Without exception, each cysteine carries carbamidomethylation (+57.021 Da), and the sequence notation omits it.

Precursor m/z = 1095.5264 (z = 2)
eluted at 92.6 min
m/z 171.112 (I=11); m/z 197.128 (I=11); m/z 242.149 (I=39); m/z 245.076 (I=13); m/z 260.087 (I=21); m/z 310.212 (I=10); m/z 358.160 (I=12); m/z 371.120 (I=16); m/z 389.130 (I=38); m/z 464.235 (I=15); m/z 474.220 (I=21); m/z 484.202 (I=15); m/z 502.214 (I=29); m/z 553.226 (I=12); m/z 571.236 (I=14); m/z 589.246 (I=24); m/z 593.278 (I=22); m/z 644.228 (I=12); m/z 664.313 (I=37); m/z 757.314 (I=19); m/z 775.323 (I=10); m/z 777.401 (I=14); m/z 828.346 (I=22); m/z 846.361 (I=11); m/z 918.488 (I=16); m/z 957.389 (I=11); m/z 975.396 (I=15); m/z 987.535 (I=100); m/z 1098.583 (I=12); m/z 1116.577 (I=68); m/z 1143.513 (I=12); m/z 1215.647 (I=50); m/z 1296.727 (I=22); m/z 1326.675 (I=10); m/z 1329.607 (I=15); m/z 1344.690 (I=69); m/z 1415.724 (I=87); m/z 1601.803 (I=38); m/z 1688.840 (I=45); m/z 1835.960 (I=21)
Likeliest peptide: SGDELSWAEVEPLLAEETSK
Confidence: 0.99
Mods: none
Error: +0.3 ppm
Intensity explained: 81%
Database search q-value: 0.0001
Protein match: starch synthase (AXG93_4085s1320, A0A176WHZ6)
Location: 206-225
Identified fragments: 245.076 -> int DE, 260.087 -> b(3), 358.160 -> int DEL, 371.120 -> b(4)-H2O, 389.130 -> b(4), 464.235 -> y(4), 474.220 -> a(5), 484.202 -> b(5)-H2O, 502.214 -> b(5), 571.236 -> b(6)-H2O, 589.246 -> b(6), 593.278 -> y(5), 664.313 -> y(6), 757.314 -> b(7)-H2O, 775.323 -> b(7), 777.401 -> y(7), 828.346 -> b(8)-H2O, 846.361 -> b(8), 957.389 -> b(9)-H2O, 975.396 -> b(9), 987.535 -> y(9), 1116.577 -> y(10), 1215.647 -> y(11), 1326.675 -> y(12)-H2O, 1344.690 -> y(12), 1415.724 -> y(13), 1601.803 -> y(14), 1688.840 -> y(15)

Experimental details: Sample species: Marchantia polymorpha. The sample: run type: fraction series; material: thallus with rhizoids; pooled conditions: Tak-1, Tak-2, Mpfer-1, Mpmri-1; extract: strong cation exchange fractionation; fraction: SCX fraction 5. The digestion used trypsin. Setup: Q Exactive Plus, HCD.